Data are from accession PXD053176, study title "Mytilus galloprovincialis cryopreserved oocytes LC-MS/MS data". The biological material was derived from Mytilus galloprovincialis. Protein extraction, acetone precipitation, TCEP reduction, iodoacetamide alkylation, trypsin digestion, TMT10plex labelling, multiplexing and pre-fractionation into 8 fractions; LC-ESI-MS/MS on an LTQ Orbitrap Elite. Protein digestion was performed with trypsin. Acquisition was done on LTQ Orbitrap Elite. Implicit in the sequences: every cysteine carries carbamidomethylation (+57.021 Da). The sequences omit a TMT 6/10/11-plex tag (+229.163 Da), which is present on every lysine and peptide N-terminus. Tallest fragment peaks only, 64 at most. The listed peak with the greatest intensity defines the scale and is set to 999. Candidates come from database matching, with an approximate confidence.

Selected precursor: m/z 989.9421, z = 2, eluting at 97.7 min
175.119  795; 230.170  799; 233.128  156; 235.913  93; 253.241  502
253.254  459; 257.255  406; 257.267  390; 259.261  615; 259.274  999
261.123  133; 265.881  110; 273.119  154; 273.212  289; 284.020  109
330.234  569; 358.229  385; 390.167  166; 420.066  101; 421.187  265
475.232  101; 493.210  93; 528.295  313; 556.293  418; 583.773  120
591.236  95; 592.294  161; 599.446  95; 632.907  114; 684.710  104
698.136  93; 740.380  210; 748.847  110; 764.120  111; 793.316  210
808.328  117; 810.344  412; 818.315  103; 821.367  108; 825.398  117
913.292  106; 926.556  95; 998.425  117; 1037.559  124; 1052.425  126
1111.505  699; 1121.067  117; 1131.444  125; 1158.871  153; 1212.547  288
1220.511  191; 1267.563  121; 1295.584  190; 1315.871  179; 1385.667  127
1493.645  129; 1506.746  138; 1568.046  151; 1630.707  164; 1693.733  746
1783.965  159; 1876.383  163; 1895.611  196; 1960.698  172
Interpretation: QM[Oxidation]DM[Oxidation]TLSTPYEMDR, almost certain, 99%
Modified residues: oxidation on M2 and oxidation on M4
Precursor error: +0.6 ppm
Share of listed intensity explained: 35%
Bonds covered: 7 of 13
From protein: Vitellogenin (MGAL_10B083961, A0A8B6F3S5)
Species: Mytilus galloprovincialis
Order not fixed by the main ion series: M2-M4, S7-T8, P9-E11, M12-D13
Labelled peaks:
  175.119 y1
  230.170 whole tag
  273.119 y2-NH3
  330.234 a1
  358.229 b1
  390.167 PYE internal
  421.187 y3
  556.293 b3-CH4SO
  592.294 a3
  793.316 y6-NH3
  810.344 y6
  998.425 y8
  1111.505 y9
  1212.547 y10